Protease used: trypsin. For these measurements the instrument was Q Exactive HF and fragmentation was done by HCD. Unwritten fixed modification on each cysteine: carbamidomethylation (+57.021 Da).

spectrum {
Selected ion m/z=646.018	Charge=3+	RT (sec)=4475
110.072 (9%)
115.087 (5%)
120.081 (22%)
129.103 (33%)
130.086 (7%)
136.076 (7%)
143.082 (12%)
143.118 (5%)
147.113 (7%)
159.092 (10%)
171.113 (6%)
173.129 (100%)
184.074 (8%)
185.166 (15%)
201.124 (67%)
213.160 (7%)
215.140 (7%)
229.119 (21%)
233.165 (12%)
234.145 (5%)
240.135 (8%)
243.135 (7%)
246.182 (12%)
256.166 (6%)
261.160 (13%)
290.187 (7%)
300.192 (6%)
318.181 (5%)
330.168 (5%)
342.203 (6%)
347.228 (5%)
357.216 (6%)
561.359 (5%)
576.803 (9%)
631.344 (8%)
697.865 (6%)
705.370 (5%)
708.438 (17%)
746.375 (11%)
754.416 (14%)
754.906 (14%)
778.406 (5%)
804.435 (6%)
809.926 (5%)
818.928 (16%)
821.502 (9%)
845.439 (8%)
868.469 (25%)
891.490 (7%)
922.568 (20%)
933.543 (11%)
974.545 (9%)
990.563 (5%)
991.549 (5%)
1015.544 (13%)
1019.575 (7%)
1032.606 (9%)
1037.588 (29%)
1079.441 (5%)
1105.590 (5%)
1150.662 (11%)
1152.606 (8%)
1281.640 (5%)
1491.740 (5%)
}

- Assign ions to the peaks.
  110.072 (H immonium); 143.118 (internal GL-CO); 171.113 (internal GL); 173.129 (a2); 185.166 (internal LV-CO); 201.124 (b2); 213.160 (internal LV); 229.119 (internal VE); 243.135 (y4-NH3++); 246.182 (y2); 300.192 (b3); 342.203 (internal LVE); 357.216 (y3-NH3); 576.803 (y10++); 631.344 (y5); 697.865 (y12++); 746.375 (y6); 754.416 (y13++); 809.926 (y14-H2O++); 818.928 (y14++); 845.439 (y7); 868.469 (y15++); 1015.544 (y9); 1152.606 (y10); 1281.640 (y11)

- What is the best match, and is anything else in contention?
  1. SLVEIIEHGLVDEQQKV | near certain, 99%

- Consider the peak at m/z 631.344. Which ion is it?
  The peak at m/z 631.344 comes from y5, that is, the last 5 residues (EQQKV), charge 1+.

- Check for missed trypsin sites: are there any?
  The sequence shows 1: after K16.

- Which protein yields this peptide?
  Splicing factor 3B subunit 1 (sf3b1, F1QQZ1), residues 696 to 712.